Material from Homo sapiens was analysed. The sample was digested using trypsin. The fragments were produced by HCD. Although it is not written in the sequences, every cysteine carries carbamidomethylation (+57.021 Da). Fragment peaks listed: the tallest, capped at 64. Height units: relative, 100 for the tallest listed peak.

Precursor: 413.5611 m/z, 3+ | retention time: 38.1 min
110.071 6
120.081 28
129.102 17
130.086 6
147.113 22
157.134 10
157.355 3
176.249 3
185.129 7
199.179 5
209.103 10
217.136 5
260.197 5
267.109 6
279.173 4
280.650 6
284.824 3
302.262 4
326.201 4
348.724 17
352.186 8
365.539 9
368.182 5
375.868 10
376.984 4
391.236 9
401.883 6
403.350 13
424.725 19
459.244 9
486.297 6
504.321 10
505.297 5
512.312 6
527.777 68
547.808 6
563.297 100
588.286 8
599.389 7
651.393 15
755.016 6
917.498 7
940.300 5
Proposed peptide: IAHEHFLMIK, 0.99
Modifications: none; Precursor error: -2.2 ppm; Protein: Abnormal spindle-like microcephaly-associated protein (ASPM, Q8IZT6); Residues: 3019-3028; Taxon: Homo sapiens; Precursor neutral mass: 1237.661 Da
Labelled peaks: 110.071 is imm H, 120.081 is imm F, 129.102 is y1-H2O, 130.086 is y1-NH3, 147.113 is y1, 157.134 is a2, 185.129 is b2, 209.103 is internal AH, 260.197 is y2, 267.109 is internal HE, 326.201 is y5++, 352.186 is y8+++, 368.182 is b6++, 375.868 is y9+++, 391.236 is y3, 424.725 is b7++, 459.244 is y7++, 504.321 is y4, 527.777 is y8++, 563.297 is y9++, 588.286 is b5, 651.393 is y5, 917.498 is y7